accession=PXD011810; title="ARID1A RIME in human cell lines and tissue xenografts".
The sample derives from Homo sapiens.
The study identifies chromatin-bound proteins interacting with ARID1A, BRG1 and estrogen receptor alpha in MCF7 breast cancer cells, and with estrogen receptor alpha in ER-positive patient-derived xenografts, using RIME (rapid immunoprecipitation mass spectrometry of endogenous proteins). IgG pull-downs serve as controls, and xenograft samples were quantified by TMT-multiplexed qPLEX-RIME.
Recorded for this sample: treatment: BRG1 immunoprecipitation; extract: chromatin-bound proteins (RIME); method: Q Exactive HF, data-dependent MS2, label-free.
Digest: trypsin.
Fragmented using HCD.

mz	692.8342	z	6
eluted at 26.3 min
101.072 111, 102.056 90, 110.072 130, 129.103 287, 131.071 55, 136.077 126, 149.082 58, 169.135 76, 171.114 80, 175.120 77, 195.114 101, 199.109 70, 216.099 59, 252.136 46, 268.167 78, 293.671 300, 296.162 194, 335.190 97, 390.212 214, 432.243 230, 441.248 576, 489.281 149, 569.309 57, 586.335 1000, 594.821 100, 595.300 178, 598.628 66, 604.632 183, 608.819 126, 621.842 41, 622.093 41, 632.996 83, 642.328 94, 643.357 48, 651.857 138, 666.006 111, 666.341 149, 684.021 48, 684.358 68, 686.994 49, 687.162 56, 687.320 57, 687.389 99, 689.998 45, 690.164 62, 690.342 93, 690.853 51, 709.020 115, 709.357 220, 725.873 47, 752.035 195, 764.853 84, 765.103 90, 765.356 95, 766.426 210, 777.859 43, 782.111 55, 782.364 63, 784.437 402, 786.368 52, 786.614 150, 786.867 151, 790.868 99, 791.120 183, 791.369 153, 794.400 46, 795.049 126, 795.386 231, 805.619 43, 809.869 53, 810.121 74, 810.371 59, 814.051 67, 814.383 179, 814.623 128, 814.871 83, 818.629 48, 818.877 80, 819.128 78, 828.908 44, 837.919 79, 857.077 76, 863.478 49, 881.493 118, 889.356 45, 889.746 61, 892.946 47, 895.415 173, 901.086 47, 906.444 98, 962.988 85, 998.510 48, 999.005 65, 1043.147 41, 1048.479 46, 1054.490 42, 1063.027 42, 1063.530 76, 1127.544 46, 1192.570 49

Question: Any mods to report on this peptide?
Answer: Modifications to report: none.

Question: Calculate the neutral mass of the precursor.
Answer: A neutral mass of 4150.962 Da follows from (m/z − 1.00728) × 6.

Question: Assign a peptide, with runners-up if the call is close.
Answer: YKNRPGLSYHYAHSHLAEEEGEDKEDSQPPTPVSQR
Reliability: near certain

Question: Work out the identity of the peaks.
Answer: 101.072 [imm(Q)] | 102.056 [imm(E)] | 110.072 [imm(H)] | 136.077 [imm(Y)] | 171.114 [int(GL)] | 175.120 [y1] | 195.114 [int(PP)] | 199.109 [int(PT)] | 216.099 [int(SQ)] | 268.167 [int(PGL)] | 293.671 [y5^2+] | 296.162 [int(PPT)] | 335.190 [y6-H2O^2+] | 390.212 [y3] | 432.243 [y8-H2O^2+] | 441.248 [y8^2+] | 489.281 [y4] | 569.309 [y5-NH3] | 586.335 [y5] | 604.632 [b15^3+] | 608.819 [b10^2+] | 642.328 [b16^3+] | 666.006 [b17^3+] | 666.341 [b17^3+ iso1] | 687.389 [y6] | 689.998 [prec-NH3^6+] | 690.164 [prec-NH3^6+ iso1] | 709.020 [b18^3+] | 709.357 [b18^3+ iso1] | 725.873 [b12^2+] | 752.035 [b19^3+] | 766.426 [y7-H2O] | 784.437 [y7] | 794.400 [b13^2+] | 795.049 [b20^3+] | 795.386 [b20^3+ iso1] | 814.051 [b21^3+] | 814.383 [b21^3+ iso1] | 828.908 [b14-H2O^2+] | 837.919 [b14^2+] | 857.077 [b22^3+] | 863.478 [y8-H2O] | 881.493 [y8] | 895.415 [b23^3+] | 906.444 [b15^2+] | 962.988 [b16^2+] | 998.510 [b17^2+] | 999.005 [b17^2+ iso1] | 1048.479 [b27^3+] | 1063.027 [b18^2+] | 1063.530 [b18^2+ iso1] | 1127.544 [b19^2+]